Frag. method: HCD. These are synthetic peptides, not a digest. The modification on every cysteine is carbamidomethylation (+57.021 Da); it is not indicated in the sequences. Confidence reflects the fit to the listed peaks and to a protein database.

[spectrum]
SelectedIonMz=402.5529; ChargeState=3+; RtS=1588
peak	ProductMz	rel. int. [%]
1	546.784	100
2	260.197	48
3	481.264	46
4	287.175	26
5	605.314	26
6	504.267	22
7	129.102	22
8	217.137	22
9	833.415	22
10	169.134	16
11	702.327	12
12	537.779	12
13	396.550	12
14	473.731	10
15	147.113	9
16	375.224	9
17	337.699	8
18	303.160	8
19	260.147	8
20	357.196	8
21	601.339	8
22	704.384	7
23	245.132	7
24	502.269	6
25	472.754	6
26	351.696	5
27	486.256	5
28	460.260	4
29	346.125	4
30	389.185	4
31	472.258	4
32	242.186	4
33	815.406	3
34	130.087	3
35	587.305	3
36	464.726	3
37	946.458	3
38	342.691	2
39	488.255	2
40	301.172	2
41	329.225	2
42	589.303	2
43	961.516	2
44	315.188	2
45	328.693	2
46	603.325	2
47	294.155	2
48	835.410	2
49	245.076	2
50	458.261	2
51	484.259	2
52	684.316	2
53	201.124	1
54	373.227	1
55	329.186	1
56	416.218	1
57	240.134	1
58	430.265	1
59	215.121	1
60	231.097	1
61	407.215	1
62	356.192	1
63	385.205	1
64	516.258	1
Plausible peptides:
  LMKEVTEDLK [99%]
Elemental formula: C52H92N12O18S
Calculated mass: 1204.6373 Da
Cleavages seen: 9 of 9
Measured neutral mass: 1204.637 Da
Fragment annotation: y9++ 546.784 | y2 260.197 | y8++ 481.264 | y5 605.314 | y4 504.267 | y1-H2O 129.102 | a2 217.137 | y9-H2O++ 537.779 | parent-H2O+++ 396.550 | b8++ 473.731 | y1 147.113 | y3 375.224 | y5++ 303.160 | b5 601.339 | y6 704.384 | b2 245.132 | b4 502.269 | y8-NH3++ 472.754 | b6++ 351.696 | y4-H2O 486.256 | int(TED) 346.125 | int(MKE) 389.185 | y8-H2O++ 472.258 | y2-H2O 242.186 | y1-NH3 130.087 | y5-H2O 587.305 | b8-H2O++ 464.726 | b8 946.458 | b6-H2O++ 342.691 | int(MKEV) 488.255 | b5++ 301.172 | y8 961.516 | parent++ 603.325 | y5-H2O++ 294.155 | int(ED) 245.076 | int(KEVT) 458.261 | b4-H2O 484.259 | int(VT) 201.124 | b3 373.227 | b7++ 416.218 | int(TE) 231.097 | b7-H2O++ 407.215